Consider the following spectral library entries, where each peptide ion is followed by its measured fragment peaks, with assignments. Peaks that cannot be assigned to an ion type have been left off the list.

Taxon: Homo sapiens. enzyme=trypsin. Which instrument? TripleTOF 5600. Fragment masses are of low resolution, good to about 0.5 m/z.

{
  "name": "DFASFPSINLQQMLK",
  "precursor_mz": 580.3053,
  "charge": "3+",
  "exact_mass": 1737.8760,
  "x": [120.1, 235.1, 260.1, 263.1, 403.2, 501.3, 519.3, 550.2, 568.3, 586.3, 647.4, 703.4, 760.5, 874.5, 987.6, 1057.6, 1074.6, 1171.7],
  "y": [28, 95, 28, 33, 46, 22, 100, 33, 20, 77, 43, 28, 28, 48, 20, 20, 20, 40],
  "label": ["immonium F", "a2", "y2 or y4^2", "b2", "b4-H2O", "y4-H2O", "y4", "b5-H2O", "b5", "y10^2", "y5", "y12^2", "y6", "y7", "y8", "y9-NH3", "y9", "y10"]
}
Estimated confidence: 99%